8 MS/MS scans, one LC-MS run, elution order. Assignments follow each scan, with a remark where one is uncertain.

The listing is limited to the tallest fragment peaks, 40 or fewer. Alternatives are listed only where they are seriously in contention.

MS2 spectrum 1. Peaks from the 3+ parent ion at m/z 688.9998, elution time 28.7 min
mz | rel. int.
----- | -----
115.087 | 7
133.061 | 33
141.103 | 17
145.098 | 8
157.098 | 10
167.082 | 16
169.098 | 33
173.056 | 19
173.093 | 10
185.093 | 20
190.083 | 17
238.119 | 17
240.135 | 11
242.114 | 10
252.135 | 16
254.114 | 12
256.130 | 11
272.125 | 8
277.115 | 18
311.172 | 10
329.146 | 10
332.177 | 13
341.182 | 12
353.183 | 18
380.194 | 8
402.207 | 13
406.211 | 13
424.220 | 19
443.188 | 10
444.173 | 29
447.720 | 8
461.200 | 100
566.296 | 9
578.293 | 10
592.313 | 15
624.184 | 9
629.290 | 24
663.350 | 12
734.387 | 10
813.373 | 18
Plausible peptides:
1. ATPAPSAPAAASATSPSPAPSSGN - 90%
Backbone bonds with an ion: 8 of 23
Explained peaks: y(1) at 133.061; y(2) at 190.083; y(3) at 277.115; y(5) at 461.200; y(7) at 629.290; y(9) at 813.373; b(2) at 173.093; b(4) at 341.182; y(2)-NH3 at 173.056; y(5)-H2O at 443.188; y(5)-NH3 at 444.173; b(3)-H2O at 252.135; b(7)-H2O at 578.293; a(2) at 145.098; int. PA-CO at 141.103; int. PS-CO at 157.098; int. PS-H2O at 167.082; int. PA at 169.098; int. PS at 185.093; int. APS-H2O at 238.119; int. APA at 240.135; int. SPS-H2O at 254.114; int. APS at 256.130; int. SPS at 272.125; int. APAA at 311.172; int. PSSG at 329.146; int. PAPS at 353.183; int. PAPSA at 424.220

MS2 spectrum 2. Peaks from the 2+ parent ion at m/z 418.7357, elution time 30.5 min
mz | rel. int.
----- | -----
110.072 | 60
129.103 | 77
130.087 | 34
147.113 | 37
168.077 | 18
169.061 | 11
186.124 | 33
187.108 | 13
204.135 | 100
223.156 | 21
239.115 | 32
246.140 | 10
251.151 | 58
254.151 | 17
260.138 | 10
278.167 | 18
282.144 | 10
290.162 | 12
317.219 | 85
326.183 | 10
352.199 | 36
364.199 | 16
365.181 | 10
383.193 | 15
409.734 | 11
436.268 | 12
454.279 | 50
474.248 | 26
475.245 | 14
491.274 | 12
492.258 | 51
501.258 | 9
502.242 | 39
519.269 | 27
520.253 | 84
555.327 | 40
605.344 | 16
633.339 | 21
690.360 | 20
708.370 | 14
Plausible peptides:
1. [-17.0265]-QGLTHLGK - 99%
Backbone bonds with an ion: 6 of 7
Explained peaks: y(1) at 147.113; y(2) at 204.135; y(3) at 317.219; y(4) at 454.279; y(5) at 555.327; y(5) 2+ at 278.167; b(2) at 169.061; b(3) at 282.144; b(4) at 383.193; b(5) at 520.253; b(6) at 633.339; b(7) at 690.360; y(1)-H2O at 129.103; y(1)-NH3 at 130.087; y(2)-H2O at 186.124; y(2)-NH3 at 187.108; y(4)-H2O at 436.268; b(4)-H2O at 365.181; b(5)-H2O at 502.242; a(3) at 254.151; a(5) at 492.258; a(6) at 605.344; precursor-H2O 2+ at 409.734; int. HL-CO at 223.156; int. TH at 239.115; int. HL at 251.151; int. LTH at 352.199; immonium H at 110.072

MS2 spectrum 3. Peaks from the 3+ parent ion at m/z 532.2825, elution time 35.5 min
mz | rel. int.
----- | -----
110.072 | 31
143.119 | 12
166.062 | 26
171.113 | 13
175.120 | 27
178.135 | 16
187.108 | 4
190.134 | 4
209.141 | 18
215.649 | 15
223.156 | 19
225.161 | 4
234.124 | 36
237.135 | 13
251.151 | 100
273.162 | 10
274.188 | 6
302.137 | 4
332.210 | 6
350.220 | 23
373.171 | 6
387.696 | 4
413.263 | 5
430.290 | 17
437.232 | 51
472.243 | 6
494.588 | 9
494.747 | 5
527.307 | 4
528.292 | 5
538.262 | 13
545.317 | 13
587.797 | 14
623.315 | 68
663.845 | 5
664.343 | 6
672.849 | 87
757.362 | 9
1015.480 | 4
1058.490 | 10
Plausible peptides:
1. LHVAVSDVNDDVRR - 99%
Backbone bonds with an ion: 11 of 13
Explained peaks: y(1) at 175.120; y(3) at 430.290; y(3) 2+ at 215.649; y(4) at 545.317; y(4) 2+ at 273.162; y(6) 2+ at 387.696; y(7) 2+ at 437.232; y(8) 2+ at 494.747; y(9) 2+ at 538.262; y(10) 2+ at 587.797; y(11) 2+ at 623.315; y(12) 2+ at 672.849; y(13) 3+ at 494.588; b(2) at 251.151; b(3) at 350.220; y(3)-NH3 at 413.263; y(4)-H2O at 527.307; y(4)-NH3 at 528.292; y(6)-NH3 at 757.362; y(9)-NH3 at 1058.490; y(12)-H2O 2+ at 663.845; y(12)-NH3 2+ at 664.343; b(3)-H2O at 332.210; a(2) at 223.156; int. VA-CO at 143.119; int. VA at 171.113; int. VS at 187.108; int. HV-CO at 209.141; int. HV at 237.135; int. VSD at 302.137; int. AVSD at 373.171; immonium H at 110.072

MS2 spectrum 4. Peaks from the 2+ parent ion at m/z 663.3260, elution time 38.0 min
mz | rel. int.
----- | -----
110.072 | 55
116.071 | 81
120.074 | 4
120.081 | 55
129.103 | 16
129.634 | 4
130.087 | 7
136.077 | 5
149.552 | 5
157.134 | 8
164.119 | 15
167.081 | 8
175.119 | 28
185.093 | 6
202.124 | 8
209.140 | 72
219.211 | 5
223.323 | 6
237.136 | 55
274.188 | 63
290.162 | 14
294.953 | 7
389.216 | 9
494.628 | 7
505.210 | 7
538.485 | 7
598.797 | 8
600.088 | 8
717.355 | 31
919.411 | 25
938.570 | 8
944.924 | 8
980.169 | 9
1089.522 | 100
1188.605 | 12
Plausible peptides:
1. HVAVSDVNDDVR - 99%
Backbone bonds with an ion: 6 of 11
Explained peaks: y(1) at 175.119; y(2) at 274.188; y(3) at 389.216; y(6) at 717.355; y(8) at 919.411; y(10) at 1089.522; b(2) at 237.136; b(3)-H2O at 290.162; a(2) at 209.140; immonium H at 110.072

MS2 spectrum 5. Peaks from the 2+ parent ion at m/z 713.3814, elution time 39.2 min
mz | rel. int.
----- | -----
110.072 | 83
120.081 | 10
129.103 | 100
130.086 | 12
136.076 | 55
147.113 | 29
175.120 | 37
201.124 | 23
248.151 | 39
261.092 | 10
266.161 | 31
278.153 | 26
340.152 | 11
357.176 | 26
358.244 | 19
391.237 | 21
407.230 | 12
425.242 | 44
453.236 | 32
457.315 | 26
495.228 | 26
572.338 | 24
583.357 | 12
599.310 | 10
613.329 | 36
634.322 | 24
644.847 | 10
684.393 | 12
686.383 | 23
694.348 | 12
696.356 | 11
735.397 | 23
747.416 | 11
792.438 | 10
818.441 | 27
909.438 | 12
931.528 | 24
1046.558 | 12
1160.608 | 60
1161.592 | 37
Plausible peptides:
1. HKNDIAINELMK - 99%
Backbone bonds with an ion: 10 of 11
Explained peaks: y(1) at 147.113; y(2) at 278.153; y(3) at 391.237; y(5) at 634.322; y(6) at 747.416; y(7) at 818.441; y(8) at 931.528; y(9) at 1046.558; y(10) at 1160.608; y(11) 2+ at 644.847; b(2) at 266.161; b(4) at 495.228; b(7) at 792.438; y(1)-H2O at 129.103; y(1)-NH3 at 130.086; b(2)-H2O at 248.151; int. INE at 357.176; immonium H at 110.072

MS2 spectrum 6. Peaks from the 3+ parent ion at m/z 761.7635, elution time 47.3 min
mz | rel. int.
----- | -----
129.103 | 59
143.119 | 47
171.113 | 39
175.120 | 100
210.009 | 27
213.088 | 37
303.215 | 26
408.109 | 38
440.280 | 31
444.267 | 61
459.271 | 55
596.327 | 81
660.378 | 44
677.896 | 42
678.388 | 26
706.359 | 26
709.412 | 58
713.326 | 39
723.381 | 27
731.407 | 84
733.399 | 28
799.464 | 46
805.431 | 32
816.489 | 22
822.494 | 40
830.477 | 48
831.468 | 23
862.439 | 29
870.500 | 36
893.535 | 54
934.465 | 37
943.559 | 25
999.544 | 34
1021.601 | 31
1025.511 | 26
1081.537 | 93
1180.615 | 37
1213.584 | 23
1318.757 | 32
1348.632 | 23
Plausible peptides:
1. TSNLGHLNKPSIQALIHGLNR - 90%
Backbone bonds with an ion: 9 of 20
Explained peaks: y(1) at 175.120; y(4) at 459.271; y(5) at 596.327; y(6) at 709.412; y(7) at 822.494; y(8) at 893.535; y(9) at 1021.601; y(12) at 1318.757; b(7) at 723.381; b(14) 2+ at 731.407; b(7)-NH3 at 706.359

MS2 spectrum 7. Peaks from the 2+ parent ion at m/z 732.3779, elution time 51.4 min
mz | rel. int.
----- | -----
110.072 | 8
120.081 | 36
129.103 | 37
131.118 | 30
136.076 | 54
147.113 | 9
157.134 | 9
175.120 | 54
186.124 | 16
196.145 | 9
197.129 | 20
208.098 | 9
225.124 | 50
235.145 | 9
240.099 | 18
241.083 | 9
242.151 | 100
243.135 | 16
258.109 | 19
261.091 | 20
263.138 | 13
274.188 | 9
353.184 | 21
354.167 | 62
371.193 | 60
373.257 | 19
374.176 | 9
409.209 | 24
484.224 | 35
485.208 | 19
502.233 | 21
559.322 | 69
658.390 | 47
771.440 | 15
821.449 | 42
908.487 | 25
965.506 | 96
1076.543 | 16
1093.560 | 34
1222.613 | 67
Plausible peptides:
1. LQEQGSYVGEVVR - 99%
Backbone bonds with an ion: 10 of 12
Explained peaks: y(1) at 175.120; y(2) at 274.188; y(3) at 373.257; y(5) at 559.322; y(6) at 658.390; y(7) at 821.449; y(8) at 908.487; y(9) at 965.506; y(10) at 1093.560; y(11) at 1222.613; b(2) at 242.151; b(3) at 371.193; y(10)-NH3 at 1076.543; b(2)-NH3 at 225.124; b(3)-H2O at 353.184; b(3)-NH3 at 354.167; int. YV-CO at 235.145; int. QE-H2O at 240.099; int. QE at 258.109; int. YV at 263.138; immonium Y at 136.076

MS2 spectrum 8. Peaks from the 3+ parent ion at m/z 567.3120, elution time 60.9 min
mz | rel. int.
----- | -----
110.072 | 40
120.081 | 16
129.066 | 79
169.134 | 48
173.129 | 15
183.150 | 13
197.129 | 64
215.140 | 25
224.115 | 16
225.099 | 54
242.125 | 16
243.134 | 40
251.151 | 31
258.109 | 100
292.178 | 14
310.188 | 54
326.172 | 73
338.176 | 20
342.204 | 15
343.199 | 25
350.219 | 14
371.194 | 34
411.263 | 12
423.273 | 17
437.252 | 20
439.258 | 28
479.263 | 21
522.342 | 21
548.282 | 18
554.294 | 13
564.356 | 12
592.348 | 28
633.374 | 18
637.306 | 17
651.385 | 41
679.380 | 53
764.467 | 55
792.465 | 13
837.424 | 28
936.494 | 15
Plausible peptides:
1. PNKVDPLVSLMMVEK - 75%
Explained peaks: y(5) at 637.306; y(7) at 837.424; y(8) at 936.494; b(4) at 439.258; b(5) at 554.294; b(6) 2+ at 326.172

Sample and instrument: Biological source: Homo sapiens. Fragmentation: HCD.